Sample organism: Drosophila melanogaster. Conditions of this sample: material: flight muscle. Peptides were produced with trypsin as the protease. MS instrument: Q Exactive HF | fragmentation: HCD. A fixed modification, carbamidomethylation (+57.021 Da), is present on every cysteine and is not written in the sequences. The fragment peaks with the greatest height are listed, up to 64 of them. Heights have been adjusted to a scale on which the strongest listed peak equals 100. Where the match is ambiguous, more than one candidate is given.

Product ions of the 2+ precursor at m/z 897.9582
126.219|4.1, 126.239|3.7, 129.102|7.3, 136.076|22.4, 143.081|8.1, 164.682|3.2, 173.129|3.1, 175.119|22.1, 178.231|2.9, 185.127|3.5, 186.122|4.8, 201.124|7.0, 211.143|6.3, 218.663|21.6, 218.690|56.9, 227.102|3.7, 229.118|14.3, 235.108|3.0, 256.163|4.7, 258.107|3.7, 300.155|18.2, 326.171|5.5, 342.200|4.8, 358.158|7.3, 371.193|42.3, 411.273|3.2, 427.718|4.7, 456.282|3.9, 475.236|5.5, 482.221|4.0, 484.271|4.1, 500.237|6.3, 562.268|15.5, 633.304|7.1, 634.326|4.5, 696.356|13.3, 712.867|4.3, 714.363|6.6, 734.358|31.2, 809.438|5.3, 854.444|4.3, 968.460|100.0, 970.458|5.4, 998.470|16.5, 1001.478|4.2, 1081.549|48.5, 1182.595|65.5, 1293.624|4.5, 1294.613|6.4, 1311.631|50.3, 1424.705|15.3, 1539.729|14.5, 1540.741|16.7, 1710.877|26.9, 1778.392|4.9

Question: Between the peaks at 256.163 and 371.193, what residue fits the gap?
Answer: The separation is 115.030, consistent with aspartate (D) at residue mass 115.027.

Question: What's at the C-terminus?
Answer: That is arginine (R).

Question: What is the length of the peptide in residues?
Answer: A total of 16 residues.

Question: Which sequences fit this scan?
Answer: AALDLETLAYTASHYR
Chance of being right: 99%

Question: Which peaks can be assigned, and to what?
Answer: imm. Y at 136.076, b2 at 143.081, y1 at 175.119, AL internal at 185.127, LD-CO internal at 201.124, LD internal at 229.118, AY internal at 235.108, b3 at 256.163, ALD internal at 300.155, LDL internal at 342.200, DLE internal at 358.158, b4 at 371.193, a5 at 456.282, y3 at 475.236, b5 at 484.271, y4 at 562.268, y5 at 633.304, b7-H2O at 696.356, y12^2 at 712.867, b7 at 714.363, y6 at 734.358, b8-H2O at 809.438, y8 at 968.460, y9 at 1081.549, y10 at 1182.595, y11-H2O at 1293.624, y11-NH3 at 1294.613, y11 at 1311.631, y12 at 1424.705, y13 at 1539.729, y13+i at 1540.741